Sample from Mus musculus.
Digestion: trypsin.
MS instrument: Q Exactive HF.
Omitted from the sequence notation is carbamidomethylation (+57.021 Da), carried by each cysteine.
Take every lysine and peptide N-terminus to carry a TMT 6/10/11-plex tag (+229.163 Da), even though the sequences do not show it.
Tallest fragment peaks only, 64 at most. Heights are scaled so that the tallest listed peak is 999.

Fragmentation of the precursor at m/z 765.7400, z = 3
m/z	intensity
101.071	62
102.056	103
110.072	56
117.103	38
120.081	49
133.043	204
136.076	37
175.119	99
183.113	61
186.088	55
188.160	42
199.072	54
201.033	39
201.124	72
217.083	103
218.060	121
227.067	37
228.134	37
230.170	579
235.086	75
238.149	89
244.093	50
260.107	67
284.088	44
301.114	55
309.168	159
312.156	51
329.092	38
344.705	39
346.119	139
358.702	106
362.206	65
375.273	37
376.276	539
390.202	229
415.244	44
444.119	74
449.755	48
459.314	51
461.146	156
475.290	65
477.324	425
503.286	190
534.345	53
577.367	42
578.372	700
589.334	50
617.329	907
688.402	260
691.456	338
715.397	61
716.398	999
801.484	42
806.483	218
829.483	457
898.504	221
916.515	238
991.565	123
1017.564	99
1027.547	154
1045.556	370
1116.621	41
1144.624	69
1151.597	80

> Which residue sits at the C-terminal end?
Lysine, written K.

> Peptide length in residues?
Number of residues: 16.

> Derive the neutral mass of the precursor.
2294.198 Da = 3 × (m/z − 1.00728).

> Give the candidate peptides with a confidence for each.
CINVLSEVCGQDITTK
Confidence: 0.99

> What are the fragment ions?
101.07: imm. Q
102.06: imm. E
133.04: imm. C(cam)
183.11: int. LS-H2O
186.09: int. GQ
199.07: int. SE-H2O
201.12: int. LS
217.08: int. SE
218.06: int. CG
228.13: int. IN
230.17: cleaved tag
244.09: int. QD
260.11: int. VC
301.11: int. GQD
346.12: int. CGQ
362.21: a1
376.28: y1
390.20: b1
459.31: y2-H2O
461.15: int. CGQD
475.29: a2
477.32: y2
503.29: b2
578.37: y3
589.33: a3
617.33: b3
688.40: a4
691.46: y4
716.40: b4
801.48: a5
806.48: y5
829.48: b5
898.50: b6-H2O
916.52: b6
991.57: y7
1017.56: a7
1027.55: b7-H2O
1045.56: b7
1144.62: b8
1151.60: y8

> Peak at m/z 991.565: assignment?
What appears at m/z 991.565 is y7, namely the last 7 residues (GQDITTK), charge 1+.

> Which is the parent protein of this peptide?
Serine/threonine-protein phosphatase 2A 65 kDa regulatory subunit A alpha isoform (Ppp2r1a, Q76MZ3), residues 504 to 519.